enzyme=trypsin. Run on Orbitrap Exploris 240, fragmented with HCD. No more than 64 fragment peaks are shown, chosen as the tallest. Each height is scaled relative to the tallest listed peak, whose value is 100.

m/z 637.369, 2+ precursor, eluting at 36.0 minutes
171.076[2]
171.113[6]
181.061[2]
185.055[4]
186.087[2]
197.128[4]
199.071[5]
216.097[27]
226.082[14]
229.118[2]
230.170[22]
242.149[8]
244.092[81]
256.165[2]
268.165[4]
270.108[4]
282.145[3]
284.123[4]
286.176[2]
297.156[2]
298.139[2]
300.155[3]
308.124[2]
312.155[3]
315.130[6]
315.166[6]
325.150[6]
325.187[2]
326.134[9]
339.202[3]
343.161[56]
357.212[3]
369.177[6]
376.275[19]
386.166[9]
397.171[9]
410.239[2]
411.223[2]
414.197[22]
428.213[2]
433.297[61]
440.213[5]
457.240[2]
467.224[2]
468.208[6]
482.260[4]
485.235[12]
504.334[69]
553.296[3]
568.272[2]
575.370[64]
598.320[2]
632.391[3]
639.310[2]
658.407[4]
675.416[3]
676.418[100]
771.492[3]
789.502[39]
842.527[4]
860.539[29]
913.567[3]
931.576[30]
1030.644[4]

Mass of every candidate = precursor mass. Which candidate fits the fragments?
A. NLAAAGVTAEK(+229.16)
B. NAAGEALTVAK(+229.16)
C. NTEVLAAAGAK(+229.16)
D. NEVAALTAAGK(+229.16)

Choose D, NEVAALTAAGK(+229.16).

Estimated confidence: confident
Peak labels: 676.418 is y5, 244.092 is b2, 504.334 is y3, 575.370 is y4, 433.297 is y2, 343.161 is b3, 789.502 is y6, 931.576 is y8, 860.539 is y7, 216.097 is a2, 414.197 is b4, 230.170 is whole tag, 376.275 is y1, 226.082 is b2-H2O, 485.235 is b5, 397.171 is b4-NH3, 326.134 is b3-NH3, 242.149 is int. VAA, 315.166 is a3, 468.208 is b5-NH3, 171.113 is int. VA, 325.150 is b3-H2O, 842.527 is y7-H2O, 658.407 is y5-H2O, 268.165 is int. ALT-H2O, 1030.644 is y9, 913.567 is y8-H2O, 771.492 is y6-H2O, 357.212 is int. AALT, 282.145 is int. EVA-H2O, 300.155 is int. EVA, 286.176 is int. ALT, 256.165 is int. AAL, 467.224 is b5-H2O, 598.320 is b6, 229.118 is int. EV, 457.240 is a5